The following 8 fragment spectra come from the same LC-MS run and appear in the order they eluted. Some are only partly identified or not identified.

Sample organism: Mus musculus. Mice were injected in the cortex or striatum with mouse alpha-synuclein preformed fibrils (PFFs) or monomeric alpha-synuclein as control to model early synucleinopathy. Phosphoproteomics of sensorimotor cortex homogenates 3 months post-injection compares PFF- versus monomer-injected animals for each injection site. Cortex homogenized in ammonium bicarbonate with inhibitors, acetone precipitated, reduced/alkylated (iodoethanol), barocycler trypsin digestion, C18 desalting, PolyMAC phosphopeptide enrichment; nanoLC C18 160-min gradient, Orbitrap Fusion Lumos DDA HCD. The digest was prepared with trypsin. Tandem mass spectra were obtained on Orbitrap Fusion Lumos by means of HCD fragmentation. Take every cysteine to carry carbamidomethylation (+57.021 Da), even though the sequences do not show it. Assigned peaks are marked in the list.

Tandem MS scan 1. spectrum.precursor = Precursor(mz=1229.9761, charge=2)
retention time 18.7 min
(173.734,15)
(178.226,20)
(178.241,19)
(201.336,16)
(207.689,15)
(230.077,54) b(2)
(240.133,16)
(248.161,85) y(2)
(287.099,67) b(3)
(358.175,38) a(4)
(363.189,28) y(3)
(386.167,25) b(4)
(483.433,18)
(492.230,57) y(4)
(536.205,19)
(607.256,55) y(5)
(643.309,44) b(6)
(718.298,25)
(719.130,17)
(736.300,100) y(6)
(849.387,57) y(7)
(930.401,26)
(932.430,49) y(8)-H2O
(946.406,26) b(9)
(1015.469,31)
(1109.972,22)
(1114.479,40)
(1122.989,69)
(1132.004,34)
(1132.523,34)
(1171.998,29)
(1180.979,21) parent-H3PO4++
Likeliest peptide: NDGVKESSES(ph)T(ph)NTTIEDEDTK (25%) or NDGVKESSES(ph)TNTT(ph)IEDEDTK (15%) or NDGVKESSES(ph)TNT(ph)TIEDEDTK (10%) or NDGVKESSEST(ph)NTT(ph)IEDEDTK (10%)

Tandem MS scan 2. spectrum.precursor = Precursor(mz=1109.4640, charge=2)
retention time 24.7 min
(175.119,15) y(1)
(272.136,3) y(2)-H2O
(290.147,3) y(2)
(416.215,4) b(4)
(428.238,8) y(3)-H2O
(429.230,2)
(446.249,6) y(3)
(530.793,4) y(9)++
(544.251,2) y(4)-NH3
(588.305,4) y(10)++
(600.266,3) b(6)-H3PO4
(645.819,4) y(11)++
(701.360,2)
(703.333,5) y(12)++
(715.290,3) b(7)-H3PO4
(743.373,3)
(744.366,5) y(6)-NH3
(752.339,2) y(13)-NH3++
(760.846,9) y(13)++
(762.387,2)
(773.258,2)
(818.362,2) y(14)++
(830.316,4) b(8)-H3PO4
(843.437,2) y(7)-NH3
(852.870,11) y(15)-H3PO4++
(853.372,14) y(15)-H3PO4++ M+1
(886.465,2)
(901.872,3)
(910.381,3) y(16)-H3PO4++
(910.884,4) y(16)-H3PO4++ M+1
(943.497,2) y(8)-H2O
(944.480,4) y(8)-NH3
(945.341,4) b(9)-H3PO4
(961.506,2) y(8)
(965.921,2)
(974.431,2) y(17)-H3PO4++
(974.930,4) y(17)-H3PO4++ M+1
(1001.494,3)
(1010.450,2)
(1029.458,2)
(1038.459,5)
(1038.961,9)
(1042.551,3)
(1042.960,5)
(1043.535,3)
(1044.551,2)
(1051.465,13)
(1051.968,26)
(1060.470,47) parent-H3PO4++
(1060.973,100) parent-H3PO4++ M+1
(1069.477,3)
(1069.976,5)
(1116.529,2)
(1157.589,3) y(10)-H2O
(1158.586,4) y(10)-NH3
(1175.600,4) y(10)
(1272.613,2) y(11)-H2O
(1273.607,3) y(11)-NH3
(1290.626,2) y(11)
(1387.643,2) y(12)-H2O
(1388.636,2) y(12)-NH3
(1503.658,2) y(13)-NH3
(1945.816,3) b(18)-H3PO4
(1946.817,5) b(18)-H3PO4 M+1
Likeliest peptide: TAKDS(ph)DDDDDVTVTVDRDR (99%)

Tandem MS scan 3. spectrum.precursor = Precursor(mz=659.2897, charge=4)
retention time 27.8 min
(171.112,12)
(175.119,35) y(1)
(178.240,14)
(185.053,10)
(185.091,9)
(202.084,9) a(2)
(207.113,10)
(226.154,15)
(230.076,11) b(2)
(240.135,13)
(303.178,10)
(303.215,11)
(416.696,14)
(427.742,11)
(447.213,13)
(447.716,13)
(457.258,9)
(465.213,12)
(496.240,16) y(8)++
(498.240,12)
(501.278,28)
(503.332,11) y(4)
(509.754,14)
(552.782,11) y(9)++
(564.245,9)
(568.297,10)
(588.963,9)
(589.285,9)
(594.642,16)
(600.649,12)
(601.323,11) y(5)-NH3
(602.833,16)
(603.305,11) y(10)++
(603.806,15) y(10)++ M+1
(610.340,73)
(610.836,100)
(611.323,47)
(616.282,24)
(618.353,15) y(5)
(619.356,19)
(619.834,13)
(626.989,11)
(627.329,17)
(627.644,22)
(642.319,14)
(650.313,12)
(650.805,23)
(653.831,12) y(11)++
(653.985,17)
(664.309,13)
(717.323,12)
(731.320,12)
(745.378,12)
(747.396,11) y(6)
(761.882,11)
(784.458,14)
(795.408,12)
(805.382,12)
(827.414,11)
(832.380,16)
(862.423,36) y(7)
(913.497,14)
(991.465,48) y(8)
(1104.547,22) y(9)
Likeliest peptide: NDGVKESS(ph)ESTNTTIEDEDTKVR (30%) or NDGVKES(ph)SESTNTTIEDEDTKVR (25%) or NDGVKESSES(ph)TNTTIEDEDTKVR (25%) or NDGVKESSEST(ph)NTTIEDEDTKVR (10%)

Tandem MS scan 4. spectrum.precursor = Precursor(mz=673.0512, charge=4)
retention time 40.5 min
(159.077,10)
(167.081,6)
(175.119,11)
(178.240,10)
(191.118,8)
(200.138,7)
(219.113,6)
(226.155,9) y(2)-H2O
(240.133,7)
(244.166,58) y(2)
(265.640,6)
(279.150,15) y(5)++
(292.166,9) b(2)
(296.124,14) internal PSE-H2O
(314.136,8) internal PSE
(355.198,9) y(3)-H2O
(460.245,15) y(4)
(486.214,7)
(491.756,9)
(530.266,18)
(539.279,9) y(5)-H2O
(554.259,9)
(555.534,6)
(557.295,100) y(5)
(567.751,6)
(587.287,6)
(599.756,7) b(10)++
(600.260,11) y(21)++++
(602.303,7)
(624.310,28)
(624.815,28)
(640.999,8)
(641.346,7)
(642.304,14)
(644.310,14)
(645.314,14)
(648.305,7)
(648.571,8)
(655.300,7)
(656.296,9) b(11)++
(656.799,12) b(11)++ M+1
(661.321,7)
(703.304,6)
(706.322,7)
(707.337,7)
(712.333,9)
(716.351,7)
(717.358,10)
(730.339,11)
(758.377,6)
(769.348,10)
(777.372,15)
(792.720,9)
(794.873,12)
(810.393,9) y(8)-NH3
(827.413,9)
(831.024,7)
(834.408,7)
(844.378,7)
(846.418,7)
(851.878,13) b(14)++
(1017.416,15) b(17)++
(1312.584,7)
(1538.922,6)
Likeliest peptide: YKDSAQKDDM(ox)IFEDCGNVPSEPK (90%)

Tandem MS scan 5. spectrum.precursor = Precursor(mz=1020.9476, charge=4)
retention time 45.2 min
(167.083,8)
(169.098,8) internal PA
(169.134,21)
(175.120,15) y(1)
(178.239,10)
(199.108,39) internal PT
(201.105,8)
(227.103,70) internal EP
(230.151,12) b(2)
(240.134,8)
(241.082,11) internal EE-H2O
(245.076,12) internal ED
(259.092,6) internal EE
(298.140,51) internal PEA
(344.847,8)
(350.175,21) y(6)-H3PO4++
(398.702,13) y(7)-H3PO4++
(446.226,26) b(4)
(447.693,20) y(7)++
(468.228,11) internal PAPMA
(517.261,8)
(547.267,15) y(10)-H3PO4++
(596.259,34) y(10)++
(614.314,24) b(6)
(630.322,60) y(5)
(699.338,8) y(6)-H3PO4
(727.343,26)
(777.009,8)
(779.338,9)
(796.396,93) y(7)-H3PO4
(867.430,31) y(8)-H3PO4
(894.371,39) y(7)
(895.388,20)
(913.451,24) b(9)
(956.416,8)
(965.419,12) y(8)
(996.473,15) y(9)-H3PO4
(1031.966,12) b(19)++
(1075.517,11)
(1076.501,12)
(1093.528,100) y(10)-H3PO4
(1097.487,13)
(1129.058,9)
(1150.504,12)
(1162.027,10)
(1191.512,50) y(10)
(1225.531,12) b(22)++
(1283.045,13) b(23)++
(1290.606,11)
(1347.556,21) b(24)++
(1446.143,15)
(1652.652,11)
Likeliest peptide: TKTDPAPMAPPPRGEEEEEEEEDEPVPEAPS(ph)PTQER (90%)

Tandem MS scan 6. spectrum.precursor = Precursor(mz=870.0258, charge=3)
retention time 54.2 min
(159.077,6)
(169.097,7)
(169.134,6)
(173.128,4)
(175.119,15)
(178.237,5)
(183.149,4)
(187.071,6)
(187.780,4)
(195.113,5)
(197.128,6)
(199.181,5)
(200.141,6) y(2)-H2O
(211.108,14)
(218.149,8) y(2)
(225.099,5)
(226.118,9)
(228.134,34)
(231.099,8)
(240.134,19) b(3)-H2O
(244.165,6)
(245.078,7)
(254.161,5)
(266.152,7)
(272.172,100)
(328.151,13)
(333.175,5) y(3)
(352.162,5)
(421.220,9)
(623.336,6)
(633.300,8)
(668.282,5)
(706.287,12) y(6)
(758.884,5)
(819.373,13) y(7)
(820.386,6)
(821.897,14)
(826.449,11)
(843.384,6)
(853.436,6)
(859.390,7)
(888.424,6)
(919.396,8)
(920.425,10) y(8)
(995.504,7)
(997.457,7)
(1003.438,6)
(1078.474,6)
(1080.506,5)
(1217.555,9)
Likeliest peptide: GSLPPAALESSDS(ph)TNT(ph)TIEDEDAK (10%) or GSLPPAALESS(ph)DSTNT(ph)TIEDEDAK (10%) or GSLPPAALESS(ph)DS(ph)TNTTIEDEDAK (10%) or GSLPPAALESSDS(ph)T(ph)NTTIEDEDAK (5%)

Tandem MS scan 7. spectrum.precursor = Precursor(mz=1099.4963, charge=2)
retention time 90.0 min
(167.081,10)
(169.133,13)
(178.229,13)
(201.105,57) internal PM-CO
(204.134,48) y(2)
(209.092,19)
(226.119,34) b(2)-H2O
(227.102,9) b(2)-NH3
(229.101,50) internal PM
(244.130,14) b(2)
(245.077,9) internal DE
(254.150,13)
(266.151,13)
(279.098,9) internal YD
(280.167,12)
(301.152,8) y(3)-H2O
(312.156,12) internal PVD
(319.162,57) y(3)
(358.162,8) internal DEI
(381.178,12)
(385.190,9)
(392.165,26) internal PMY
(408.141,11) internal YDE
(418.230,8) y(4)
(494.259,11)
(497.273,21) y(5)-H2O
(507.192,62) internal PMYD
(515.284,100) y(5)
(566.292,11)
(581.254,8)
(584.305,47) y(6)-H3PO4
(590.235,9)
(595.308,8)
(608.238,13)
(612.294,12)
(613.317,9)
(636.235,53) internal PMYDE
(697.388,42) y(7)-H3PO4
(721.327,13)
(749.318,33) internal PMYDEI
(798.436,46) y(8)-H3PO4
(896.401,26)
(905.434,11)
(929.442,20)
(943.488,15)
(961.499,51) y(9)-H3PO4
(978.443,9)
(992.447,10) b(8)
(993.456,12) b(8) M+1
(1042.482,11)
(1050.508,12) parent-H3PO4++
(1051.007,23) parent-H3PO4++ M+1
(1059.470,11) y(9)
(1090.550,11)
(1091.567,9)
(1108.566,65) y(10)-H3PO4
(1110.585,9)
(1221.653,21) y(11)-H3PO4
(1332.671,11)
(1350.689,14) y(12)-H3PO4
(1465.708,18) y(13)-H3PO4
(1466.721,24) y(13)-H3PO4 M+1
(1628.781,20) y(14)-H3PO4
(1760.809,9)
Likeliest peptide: DKPMYDEIFYTLS(ph)PVDGK (99%)

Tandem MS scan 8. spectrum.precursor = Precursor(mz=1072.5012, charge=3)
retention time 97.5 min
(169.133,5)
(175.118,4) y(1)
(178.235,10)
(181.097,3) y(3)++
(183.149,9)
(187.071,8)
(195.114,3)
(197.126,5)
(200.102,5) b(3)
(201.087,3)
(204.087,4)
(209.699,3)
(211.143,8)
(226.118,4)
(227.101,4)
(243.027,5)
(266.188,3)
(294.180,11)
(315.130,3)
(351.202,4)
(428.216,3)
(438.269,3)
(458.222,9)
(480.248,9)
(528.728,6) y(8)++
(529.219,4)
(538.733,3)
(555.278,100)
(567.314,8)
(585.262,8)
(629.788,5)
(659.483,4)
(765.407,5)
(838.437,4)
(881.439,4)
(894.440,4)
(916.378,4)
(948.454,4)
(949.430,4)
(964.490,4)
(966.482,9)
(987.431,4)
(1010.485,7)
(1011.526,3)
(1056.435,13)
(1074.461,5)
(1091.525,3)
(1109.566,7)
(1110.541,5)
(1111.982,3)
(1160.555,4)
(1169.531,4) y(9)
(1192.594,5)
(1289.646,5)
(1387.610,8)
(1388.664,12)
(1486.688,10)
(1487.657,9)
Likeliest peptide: GAAGALLVYDITSRETY(ph)NALTNWLT(ph)DAR (10%) or GAAGALLVY(ph)DITSRETYNALTNWLT(ph)DAR (10%) or GAAGALLVYDITSRET(ph)YNALTNWLT(ph)DAR (10%) or GAAGALLVYDITS(ph)RETYNALTNWLT(ph)DAR (10%)